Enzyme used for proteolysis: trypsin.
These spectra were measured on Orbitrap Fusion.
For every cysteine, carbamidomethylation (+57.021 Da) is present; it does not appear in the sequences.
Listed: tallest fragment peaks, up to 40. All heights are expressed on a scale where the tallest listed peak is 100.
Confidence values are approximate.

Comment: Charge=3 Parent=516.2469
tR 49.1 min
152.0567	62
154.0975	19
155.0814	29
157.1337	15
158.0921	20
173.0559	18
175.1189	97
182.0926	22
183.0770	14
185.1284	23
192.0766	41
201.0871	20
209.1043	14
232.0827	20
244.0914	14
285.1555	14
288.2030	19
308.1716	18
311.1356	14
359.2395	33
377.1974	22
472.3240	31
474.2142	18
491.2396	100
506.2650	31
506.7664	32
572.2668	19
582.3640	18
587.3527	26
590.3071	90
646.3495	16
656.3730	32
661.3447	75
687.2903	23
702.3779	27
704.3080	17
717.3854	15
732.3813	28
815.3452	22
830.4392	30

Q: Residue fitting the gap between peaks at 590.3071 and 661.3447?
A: Between the peaks lies a gap of 71.0376, matching alanine (A), for which the residue mass is 71.0371.

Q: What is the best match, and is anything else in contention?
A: GDEKAADQAAVNAMR (firm)

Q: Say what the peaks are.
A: y1-NH3 = 158.0921; b2 = 173.0559; y1 = 175.1189; int DQ = 244.0914; int AVN = 285.1555; y3 = 377.1974; y4-NH3 = 474.2142; y4 = 491.2396; b6 = 572.2668; y5 = 590.3071; y6 = 661.3447; b7 = 687.2903; y7 = 732.3813; b8 = 815.3452

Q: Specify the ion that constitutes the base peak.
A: m/z 491.2396 is assigned as y4, that is, the last 4 residues (NAMR), charge 1+.

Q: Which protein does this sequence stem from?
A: Fructose-1,6-bisphosphatase (glpX, Q5LSN4, Ruegeria pomeroyi), residues 31 to 45.